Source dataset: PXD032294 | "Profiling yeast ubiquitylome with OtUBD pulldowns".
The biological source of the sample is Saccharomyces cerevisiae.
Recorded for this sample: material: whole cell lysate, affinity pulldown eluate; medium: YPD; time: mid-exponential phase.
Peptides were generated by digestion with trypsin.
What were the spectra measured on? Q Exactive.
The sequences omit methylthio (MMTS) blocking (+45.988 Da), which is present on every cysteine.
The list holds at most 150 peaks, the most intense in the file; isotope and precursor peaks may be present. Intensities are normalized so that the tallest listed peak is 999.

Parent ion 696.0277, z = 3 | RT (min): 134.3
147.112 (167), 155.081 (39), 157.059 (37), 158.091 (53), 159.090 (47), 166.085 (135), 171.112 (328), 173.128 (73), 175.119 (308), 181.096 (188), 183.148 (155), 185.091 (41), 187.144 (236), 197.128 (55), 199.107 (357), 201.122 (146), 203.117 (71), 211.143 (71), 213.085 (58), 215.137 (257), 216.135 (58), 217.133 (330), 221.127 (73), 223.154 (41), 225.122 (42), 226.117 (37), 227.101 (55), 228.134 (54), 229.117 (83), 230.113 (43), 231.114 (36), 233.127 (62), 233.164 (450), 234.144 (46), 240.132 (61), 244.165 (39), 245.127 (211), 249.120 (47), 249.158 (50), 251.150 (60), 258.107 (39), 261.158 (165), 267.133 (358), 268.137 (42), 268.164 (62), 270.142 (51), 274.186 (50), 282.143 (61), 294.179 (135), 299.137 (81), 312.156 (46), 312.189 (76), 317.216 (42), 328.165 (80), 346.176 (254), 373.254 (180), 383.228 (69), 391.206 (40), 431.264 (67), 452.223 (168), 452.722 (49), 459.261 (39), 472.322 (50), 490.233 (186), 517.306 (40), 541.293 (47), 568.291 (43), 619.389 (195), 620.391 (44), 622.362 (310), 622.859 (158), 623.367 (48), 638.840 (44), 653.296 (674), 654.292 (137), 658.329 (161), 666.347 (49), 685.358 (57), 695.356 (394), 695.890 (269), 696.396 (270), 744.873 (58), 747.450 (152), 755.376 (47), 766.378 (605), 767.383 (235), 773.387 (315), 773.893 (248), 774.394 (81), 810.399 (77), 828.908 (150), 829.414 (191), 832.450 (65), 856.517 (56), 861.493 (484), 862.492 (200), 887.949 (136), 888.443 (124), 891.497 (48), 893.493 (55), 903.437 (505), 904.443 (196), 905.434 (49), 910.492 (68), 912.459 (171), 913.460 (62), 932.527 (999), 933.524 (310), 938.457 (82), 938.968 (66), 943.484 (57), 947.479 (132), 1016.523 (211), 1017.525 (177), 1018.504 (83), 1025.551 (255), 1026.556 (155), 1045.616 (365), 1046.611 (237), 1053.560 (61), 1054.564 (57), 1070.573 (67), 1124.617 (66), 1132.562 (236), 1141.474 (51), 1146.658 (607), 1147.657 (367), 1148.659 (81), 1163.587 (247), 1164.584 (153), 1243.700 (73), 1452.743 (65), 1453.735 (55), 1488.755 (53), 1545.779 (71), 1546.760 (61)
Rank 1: IPTTQGPDIFLHLYSNNR
Match confidence: 99%
Next best: none
Mods: none
Molecular formula: C94H144N26O28
Matched intensity: 30%
Protein: GTP cyclohydrolase-2 (RIB1, P38066)
Taxon: Saccharomyces cerevisiae
Observed mass: 2085.061 Da
Order not fixed by the main ion series: T4-Q5, P7-D8, S15-N17
Peak identities: 158.091 -> y1-NH3; 175.119 -> y1; 183.148 -> a2; 211.143 -> b2; 294.179 -> b3-H2O; 312.189 -> b3; 452.223 -> y7(2+); 452.722 -> y7(2+)+i; 490.233 -> y4; 541.293 -> b5; 638.840 -> y10(2+); 653.296 -> y5; 658.329 -> y17(3+); 744.873 -> y12(2+); 766.378 -> y6; 767.383 -> y6+i; 773.387 -> y13(2+); 773.893 -> y13(2+)+i; 774.394 -> y13(2+)+2i; 810.399 -> b8; 828.908 -> y14-NH3(2+); 829.414 -> y14-NH3(2+)+i; 887.949 -> y15(2+); 903.437 -> y7; 904.443 -> y7+i; 938.457 -> y16(2+); 947.479 -> b17-H2O(2+); 1016.523 -> y8; 1017.525 -> y8+i; 1163.587 -> y9; 1164.584 -> y9+i; 1488.755 -> y12; 1545.779 -> y13